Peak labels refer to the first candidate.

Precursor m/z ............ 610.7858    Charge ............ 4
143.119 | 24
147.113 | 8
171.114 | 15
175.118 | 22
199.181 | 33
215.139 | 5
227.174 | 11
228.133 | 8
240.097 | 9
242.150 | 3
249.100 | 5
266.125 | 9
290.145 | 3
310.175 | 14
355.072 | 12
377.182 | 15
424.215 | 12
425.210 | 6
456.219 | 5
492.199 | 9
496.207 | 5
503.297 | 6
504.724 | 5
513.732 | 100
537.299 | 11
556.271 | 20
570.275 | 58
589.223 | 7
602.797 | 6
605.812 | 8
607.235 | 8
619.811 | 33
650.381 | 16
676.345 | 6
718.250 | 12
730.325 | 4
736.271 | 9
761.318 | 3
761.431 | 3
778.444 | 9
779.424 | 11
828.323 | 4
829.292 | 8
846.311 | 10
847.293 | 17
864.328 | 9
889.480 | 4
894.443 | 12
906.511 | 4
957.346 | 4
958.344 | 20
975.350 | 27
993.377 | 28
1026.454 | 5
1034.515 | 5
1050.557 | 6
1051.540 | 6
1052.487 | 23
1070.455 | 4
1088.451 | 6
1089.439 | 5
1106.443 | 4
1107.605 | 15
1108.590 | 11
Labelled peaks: no ion series assigned
Peptide call: unassigned

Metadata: The biological source of the sample is Homo sapiens. Recorded for this sample: material: whole ejaculate; clinical group: healthy normozoospermic fertile. The proteins underwent trypsin digestion. The measurements were made on Q Exactive HF.